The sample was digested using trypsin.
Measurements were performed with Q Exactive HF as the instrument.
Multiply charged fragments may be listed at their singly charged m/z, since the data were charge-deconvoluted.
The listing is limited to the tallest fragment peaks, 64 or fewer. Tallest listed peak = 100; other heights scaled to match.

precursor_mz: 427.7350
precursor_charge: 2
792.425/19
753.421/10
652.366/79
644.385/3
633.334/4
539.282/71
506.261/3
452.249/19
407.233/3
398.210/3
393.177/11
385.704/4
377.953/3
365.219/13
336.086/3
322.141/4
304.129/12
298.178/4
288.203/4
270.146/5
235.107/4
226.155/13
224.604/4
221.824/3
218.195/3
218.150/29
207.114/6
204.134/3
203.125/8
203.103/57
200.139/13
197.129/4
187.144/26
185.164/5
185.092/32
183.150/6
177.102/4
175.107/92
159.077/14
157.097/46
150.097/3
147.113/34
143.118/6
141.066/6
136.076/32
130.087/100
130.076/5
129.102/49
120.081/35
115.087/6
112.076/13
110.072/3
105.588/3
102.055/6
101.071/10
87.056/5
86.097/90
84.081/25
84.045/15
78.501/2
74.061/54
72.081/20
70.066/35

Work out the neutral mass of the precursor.
Applying (m/z − 1.00728) × 2 yields 853.455 Da.

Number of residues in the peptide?
It contains 8 residues.

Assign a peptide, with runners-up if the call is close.
TTLSSFAK (confident, 99%)

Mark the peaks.
74.06 (a1+); 84.08 (imm(K-NH3)); 86.10 (imm(L/I)); 120.08 (imm(F)); 129.10 (y1-H2O+); 130.09 (y1-NH3+); 147.11 (y1+); 175.11 (a2+); 185.09 (b2-H2O+); 200.14 (y2-H2O+); 203.10 (b2+); 207.11 (int(SF-CO)); 218.15 (y2+); 235.11 (int(SF)); 270.15 (y5++); 298.18 (b3-H2O+); 304.13 (int(SSF-H2O)); 322.14 (int(SSF)); 365.22 (y3+); 393.18 (int(SSFA)); 452.25 (y4+); 539.28 (y5+); 652.37 (y6+); 753.42 (y7+)

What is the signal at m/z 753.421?
The peak at m/z 753.421 belongs to y7+, i.e. the last 7 residues (TLSSFAK), charge 1+.

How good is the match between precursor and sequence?
Against the calculated m/z of 427.7345, the error is +1.1 ppm.